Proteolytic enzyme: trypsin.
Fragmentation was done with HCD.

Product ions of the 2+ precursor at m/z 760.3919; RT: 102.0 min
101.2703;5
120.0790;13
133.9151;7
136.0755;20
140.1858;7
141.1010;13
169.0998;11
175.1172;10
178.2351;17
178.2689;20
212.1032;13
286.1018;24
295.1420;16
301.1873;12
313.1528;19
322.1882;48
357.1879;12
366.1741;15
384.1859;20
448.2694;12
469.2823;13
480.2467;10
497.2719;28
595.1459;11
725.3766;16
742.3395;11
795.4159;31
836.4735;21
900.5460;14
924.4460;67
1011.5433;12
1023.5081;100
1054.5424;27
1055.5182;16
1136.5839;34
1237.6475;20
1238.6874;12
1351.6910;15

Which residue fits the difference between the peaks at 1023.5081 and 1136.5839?
Here the gap is 113.0758, a match for leucine or isoleucine (L/I) with its residue mass of 113.0841.

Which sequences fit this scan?
APNTLVETLSGDFR (high)

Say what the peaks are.
120.08 imm(F), 141.10 a2, 169.10 b2, 175.12 y1, 212.10 int PN, 295.14 int PNT-H2O, 313.15 int PNT, 322.19 y2, 366.17 b4-H2O, 384.19 b4, 480.25 b5-NH3, 497.27 b5, 725.38 b7, 924.45 y8, 1023.51 y9, 1136.58 y10, 1237.65 y11, 1351.69 y12

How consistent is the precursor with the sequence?
Taking 760.3912 as the calculated m/z, the error equals +0.9 ppm.

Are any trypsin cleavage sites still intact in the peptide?
Missed sites: 0.

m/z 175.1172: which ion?
The identity of the m/z 175.1172 peak is y1: the last residue (R), charge 1+.

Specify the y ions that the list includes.
y1, y2, y8, y9, y10, y11 and y12.